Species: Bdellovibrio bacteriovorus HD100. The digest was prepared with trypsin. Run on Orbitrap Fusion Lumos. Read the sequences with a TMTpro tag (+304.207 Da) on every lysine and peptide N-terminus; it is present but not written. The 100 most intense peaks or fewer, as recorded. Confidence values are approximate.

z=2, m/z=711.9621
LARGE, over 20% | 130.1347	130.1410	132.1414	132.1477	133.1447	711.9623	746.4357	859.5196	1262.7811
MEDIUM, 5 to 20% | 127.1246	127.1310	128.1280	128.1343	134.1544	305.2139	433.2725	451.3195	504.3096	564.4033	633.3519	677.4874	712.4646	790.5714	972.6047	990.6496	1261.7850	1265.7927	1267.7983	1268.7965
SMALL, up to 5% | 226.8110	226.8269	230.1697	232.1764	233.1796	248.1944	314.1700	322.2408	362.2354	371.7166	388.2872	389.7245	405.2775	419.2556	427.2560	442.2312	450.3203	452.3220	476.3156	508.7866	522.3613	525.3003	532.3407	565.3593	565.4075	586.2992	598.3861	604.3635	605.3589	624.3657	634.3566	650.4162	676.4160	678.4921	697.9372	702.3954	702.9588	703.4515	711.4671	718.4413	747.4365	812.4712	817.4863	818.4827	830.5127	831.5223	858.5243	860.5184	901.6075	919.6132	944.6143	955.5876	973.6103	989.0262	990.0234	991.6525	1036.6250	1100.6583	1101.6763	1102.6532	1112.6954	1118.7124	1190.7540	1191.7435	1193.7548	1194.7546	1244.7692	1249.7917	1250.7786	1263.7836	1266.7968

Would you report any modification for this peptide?
No, there is none to report.

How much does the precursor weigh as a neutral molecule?
It comes to 1421.910 Da, via (m/z − 1.00728) × 2.

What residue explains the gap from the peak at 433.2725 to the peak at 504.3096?
A difference of 71.0371 is observed; it matches alanine (A), residue mass 71.0371.

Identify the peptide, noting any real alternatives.
QAELILK (0.99)

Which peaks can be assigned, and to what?
127.1246 is reporter, 127.1310 is reporter, 128.1280 is reporter, 128.1343 is reporter, 130.1347 is reporter, 130.1410 is reporter, 132.1414 is reporter, 132.1477 is reporter, 133.1447 is reporter, 134.1544 is reporter, 305.2139 is intact tag, 314.1700 is internal-AEL, 405.2775 is a1, 427.2560 is internal-AELI, 433.2725 is b1, 451.3195 is y1, 452.3220 is y1 isotope, 476.3156 is a2, 504.3096 is b2, 564.4033 is y2, 565.4075 is y2 isotope, 605.3589 is a3, 633.3519 is b3, 634.3566 is b3 isotope, 677.4874 is y3, 678.4921 is y3 isotope, 702.9588 is precursor-H2O^2, 703.4515 is precursor-NH3^2, 711.9623 is precursor^2, 712.4646 is precursor^2 isotope, 718.4413 is a4, 746.4357 is b4, 747.4365 is b4 isotope, 790.5714 is y4, 831.5223 is a5, 859.5196 is b5, 860.5184 is b5 isotope, 901.6075 is y5-H2O, 919.6132 is y5, 944.6143 is a6, 972.6047 is b6, 973.6103 is b6 isotope, 990.6496 is y6, 991.6525 is y6 isotope

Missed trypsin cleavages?
There are none.